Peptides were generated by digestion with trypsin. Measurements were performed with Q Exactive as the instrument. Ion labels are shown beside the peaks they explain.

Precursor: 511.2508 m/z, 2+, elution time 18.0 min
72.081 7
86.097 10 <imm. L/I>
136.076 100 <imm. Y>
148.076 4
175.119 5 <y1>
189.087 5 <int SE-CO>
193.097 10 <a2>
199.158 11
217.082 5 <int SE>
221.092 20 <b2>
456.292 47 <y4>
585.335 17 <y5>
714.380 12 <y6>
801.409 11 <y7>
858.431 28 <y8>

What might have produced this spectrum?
{"YGSEEPLAR": "99%"}

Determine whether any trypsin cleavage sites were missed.
None present.